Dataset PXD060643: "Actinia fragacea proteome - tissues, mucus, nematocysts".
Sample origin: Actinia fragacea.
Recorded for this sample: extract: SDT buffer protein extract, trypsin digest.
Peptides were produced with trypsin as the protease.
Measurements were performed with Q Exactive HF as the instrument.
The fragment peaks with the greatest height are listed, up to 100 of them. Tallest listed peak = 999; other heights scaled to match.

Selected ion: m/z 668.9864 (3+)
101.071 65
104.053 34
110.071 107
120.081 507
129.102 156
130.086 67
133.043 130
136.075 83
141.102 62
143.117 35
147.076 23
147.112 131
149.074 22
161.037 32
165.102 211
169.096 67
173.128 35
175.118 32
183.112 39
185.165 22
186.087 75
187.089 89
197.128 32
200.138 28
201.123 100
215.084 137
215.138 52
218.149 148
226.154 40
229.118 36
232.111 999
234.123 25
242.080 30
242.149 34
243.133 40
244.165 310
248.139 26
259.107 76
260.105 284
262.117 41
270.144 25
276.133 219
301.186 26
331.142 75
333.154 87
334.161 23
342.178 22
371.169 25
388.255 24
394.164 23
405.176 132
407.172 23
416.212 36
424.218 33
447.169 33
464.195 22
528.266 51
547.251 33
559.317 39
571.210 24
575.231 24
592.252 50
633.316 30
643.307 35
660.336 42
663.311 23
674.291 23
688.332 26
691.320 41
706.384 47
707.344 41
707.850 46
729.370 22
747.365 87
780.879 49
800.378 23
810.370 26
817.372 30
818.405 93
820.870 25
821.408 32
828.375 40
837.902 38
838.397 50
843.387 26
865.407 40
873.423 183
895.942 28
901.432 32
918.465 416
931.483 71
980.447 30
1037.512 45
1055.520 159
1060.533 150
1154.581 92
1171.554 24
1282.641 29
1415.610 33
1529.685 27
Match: C[Carbamidomethyl]VANFMQVHPDFGNGIAK [secure, 99%]
From protein: Catalase (LOC116300772, A0A6P8IFP3)
What each peak is: {"Imm-Q": 101.071, "Imm-M": 104.053, "Imm-H": 110.071, "Imm-F": 120.081, "y1-H2O": 129.102, "y1-NH3": 130.086, "a1": 133.043, "y1": 147.112, "AN internal": 186.087, "y2-H2O": 200.138, "y2-NH3": 201.123, "y2": 218.149, "a2": 232.111, "NF-CO internal": 234.123, "GIA internal": 242.149, "b2": 260.105, "NF internal": 262.117, "b3": 331.142, "ANF internal": 333.154, "GNGI internal": 342.178, "y4": 388.255, "FMQ internal": 407.172, "ANFM internal": 464.195, "y10^2": 528.266, "y6": 559.317, "b5-NH3": 575.231, "b5": 592.252, "y12-NH3^2": 633.316, "p-NH3^3": 663.311, "y7": 706.384, "y13^2": 707.344, "y13^2 13C": 707.850, "y14^2": 780.879, "y8": 821.408, "y15^2": 837.902, "y15^2 13C": 838.397, "y16^2": 873.423, "y9-NH3": 901.432, "y9": 918.465, "y10-H2O": 1037.512, "y10": 1055.520, "y11": 1154.581, "y12": 1282.641}